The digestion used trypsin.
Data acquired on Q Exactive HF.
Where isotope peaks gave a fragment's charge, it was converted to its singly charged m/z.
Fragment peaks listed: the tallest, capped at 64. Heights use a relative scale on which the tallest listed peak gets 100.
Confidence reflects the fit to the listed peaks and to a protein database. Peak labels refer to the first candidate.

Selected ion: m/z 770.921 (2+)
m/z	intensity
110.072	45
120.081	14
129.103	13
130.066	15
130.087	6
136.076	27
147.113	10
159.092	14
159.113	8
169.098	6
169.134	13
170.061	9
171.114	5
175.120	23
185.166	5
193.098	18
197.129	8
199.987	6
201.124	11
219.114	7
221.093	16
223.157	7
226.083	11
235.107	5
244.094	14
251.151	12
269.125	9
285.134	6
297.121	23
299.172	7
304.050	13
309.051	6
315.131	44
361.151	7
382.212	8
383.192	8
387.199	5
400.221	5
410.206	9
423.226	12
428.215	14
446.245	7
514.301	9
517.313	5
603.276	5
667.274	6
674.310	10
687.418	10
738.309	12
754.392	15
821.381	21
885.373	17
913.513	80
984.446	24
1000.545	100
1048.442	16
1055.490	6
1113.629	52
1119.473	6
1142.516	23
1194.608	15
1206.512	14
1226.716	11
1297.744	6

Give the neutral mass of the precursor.
Neutral mass: 1539.827 Da; formula: (m/z − 1.00728) × 2.

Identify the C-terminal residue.
Arginine, R.

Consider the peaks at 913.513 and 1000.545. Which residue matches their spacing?
The difference is 87.032, which corresponds to serine (S), residue mass 87.032.

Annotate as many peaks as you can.
175.120 y1 +R; 517.313 y5; 687.418 y7 +AV; 913.513 y9 +PE; 1000.545 y10 +S; 1113.629 y11 +L; 1226.716 y12 +L; 1297.744 y13 +A; 244.094 b2 +EN; 315.131 b3 +A; 428.215 b4 +L; 400.221 y8-NH3^2+; 226.083 b2-H2O; 297.121 b3-H2O; 410.206 b4-H2O; 171.114 int. AV; 201.124 int. LS; 299.172 int. NAL

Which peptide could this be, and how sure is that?
ENALLSPEAVTAGLR
Estimated probability: 99%

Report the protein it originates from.
Atrazine chlorohydrolase (atzA, A0ABY3ZB80), residues 105 to 119.

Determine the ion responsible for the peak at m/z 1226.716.
What appears at m/z 1226.716 is y12, namely the last 12 residues (LLSPEAVTAGLR), charge 1+.

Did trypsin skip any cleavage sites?
None.

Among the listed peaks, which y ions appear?
y1, y5, y7, y9, y10, y11, y12 and y13.